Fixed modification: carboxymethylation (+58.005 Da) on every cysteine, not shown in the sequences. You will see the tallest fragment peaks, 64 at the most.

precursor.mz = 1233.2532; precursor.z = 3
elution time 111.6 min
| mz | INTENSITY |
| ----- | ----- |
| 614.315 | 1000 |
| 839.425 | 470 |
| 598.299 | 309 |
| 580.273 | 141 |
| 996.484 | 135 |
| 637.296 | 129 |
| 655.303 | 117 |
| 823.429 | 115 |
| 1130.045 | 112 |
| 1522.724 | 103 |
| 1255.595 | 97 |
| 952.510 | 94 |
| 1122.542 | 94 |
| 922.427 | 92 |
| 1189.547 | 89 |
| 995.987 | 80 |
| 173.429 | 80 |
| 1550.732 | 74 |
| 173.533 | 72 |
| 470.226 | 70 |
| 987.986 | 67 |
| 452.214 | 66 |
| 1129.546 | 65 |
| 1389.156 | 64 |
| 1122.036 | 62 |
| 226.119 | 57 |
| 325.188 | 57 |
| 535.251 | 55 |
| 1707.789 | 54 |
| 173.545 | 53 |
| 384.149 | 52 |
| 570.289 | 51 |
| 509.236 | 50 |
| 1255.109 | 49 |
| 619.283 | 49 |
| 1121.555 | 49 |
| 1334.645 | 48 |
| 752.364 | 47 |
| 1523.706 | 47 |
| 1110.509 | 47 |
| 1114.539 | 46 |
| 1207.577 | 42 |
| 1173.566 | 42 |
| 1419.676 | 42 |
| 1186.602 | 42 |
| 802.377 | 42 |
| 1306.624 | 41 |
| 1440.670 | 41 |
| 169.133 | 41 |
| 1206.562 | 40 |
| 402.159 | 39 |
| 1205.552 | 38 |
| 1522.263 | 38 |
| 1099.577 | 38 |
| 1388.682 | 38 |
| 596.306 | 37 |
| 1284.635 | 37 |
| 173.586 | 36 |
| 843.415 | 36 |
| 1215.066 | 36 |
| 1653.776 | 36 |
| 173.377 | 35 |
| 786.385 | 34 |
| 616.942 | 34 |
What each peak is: 614.315 is y5, 839.425 is y7 +PQ, 952.510 is y8 +L, 1099.577 is y9 +F, 1186.602 is y10 +S, 995.987 is y18(2+), 1129.546 is y21(2+) +P[Oxidation]PG, 1206.562 is y23(2+) +PG, 1255.109 is y24(2+) +P, 1388.682 is y27(2+) +PP[Oxidation]G, 1550.732 is y31(2+), 402.159 is b5, 655.303 is b8 +PVG, 752.364 is b9 +P, 922.427 is b11 +P[Oxidation]G, 1189.547 is b14 +PP[Oxidation]G, 1440.670 is b17 +PPG, 1707.789 is b20 +P[Oxidation]PG, 596.306 is y5-18, 384.149 is b5-18, 580.273 is b7-18, 637.296 is b8-18, 226.119 is int(PQ), 325.188 is int(AGPV), 535.251 is int(PP[Oxidation]GPP[Oxidation]G), 996.484 is y18(2+) isotope, 1130.045 is y21(2+) isotope
Best candidate: TGDAGPVGPP[Oxidation]GPP[Oxidation]GPPGP[Oxidation]PGPPSGGFDFSFLPQPP[Oxidation]QEK - 0.15; alternatively TGDAGPVGPP[Oxidation]GP[Oxidation]PGPPGPP[Oxidation]GPPSGGFDFSFLPQPP[Oxidation]QEK - 0.15
Localization is not certain.

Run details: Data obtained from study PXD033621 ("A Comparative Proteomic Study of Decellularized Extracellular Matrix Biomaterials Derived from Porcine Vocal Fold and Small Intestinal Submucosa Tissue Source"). The sample derives from Sus scrofa. Experimental condition: material: vocal fold; treatment: decellularized. Peptides were generated by digestion with trypsin. Instrument of acquisition: Orbitrap Fusion.